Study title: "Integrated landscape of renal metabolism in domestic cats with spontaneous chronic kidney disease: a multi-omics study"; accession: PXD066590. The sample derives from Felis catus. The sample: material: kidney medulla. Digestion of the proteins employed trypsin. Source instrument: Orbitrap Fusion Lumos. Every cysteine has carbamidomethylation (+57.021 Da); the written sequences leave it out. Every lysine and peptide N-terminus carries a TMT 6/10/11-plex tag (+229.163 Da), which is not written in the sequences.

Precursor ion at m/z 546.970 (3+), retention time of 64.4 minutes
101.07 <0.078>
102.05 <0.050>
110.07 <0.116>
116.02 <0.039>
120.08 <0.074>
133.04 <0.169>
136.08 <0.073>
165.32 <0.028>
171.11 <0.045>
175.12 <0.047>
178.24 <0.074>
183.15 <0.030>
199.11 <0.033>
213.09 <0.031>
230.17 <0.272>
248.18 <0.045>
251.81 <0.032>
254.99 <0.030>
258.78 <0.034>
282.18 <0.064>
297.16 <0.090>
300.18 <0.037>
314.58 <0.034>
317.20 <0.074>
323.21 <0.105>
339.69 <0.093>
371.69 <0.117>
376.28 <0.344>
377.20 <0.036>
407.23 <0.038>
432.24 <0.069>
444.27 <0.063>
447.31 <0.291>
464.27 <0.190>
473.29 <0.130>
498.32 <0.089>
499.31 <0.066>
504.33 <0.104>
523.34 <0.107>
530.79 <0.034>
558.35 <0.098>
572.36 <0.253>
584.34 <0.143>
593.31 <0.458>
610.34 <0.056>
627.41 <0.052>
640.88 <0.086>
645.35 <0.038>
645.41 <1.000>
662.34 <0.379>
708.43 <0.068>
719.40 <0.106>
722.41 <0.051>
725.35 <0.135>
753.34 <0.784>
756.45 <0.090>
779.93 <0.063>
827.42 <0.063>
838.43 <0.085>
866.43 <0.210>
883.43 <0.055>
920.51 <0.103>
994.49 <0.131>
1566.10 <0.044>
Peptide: SFECLQPTAK (99%)
Modifications: only the fixed ones
Formula: C67[13C]8H121N15[15N]2O21S
Backbone bonds with an ion: 8 of 9
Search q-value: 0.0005
Species: Felis catus
Measured neutral mass: 1637.888 Da
Order not fixed by the main ion series: P7-T8
Assignments:
Imm-Q 101.07
Imm-E 102.05
Imm-F 120.08
Imm-C(cam) 133.04
int PT-28 171.11
int PT 199.11
cleaved tag 230.17
b1 317.20
y4^2 323.21
y1 376.28
y2 447.31
b2 464.27
b3 593.31
y4-18 627.41
y4 645.41
a4 725.35
b4 753.34
y5-17 756.45
a5 838.43
b5 866.43
b6 994.49